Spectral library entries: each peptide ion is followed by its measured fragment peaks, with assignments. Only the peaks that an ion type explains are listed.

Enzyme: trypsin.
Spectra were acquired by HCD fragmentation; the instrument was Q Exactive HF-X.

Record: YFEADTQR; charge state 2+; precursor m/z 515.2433
  m=101.0730 i=94 "Q immonium"
  m=120.0827 i=181 "F immonium"
  m=136.0778 i=1000 "Y immonium"
  m=175.1217 i=279 "y1"
  m=283.1481 i=372 "a2"
  m=286.1553 i=56 "y2-NH3"
  m=303.1822 i=58 "y2"
  m=311.1449 i=72 "b2"
  m=404.2316 i=106 "y3"
  m=519.2608 i=48 "y4"
  m=590.2987 i=173 "y5"
  m=701.3329 i=53 "y6-H2O"
  m=719.3420 i=373 "y6"
  m=866.4213 i=168 "y7"
Estimated confidence: 99%

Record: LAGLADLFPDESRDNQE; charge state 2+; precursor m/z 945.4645
  m=120.0827 i=64 "F immonium"
  m=143.1200 i=56 "internal-GL-CO"
  m=171.1153 i=64 "internal-GL"
  m=185.1311 i=75 "b2"
  m=242.1533 i=275 "b3"
  m=300.1600 i=50 "internal-LAD"
  m=313.1917 i=117 "internal-AGLA"
  m=327.2436 i=144 "a4"
  m=355.2389 i=86 "b4"
  m=357.1811 i=78 "internal-GLAD"
  m=513.3116 i=41 "a6"
  m=523.2954 i=93 "b6-H2O"
  m=541.3058 i=156 "b6"
  m=626.3968 i=55 "a7"
  m=654.3907 i=76 "b7"
  m=748.3314 i=73 "y6"
  m=801.4673 i=51 "b8"
  m=877.3771 i=93 "y7"
  m=1072.4293 i=54 "y9-NH3"
  m=1089.4595 i=1000 "y9"
  m=1236.5305 i=379 "y10"
  m=1349.6167 i=116 "y11"
  m=1464.6423 i=140 "y12"
  m=1535.6827 i=123 "y13"
Estimated confidence: 99%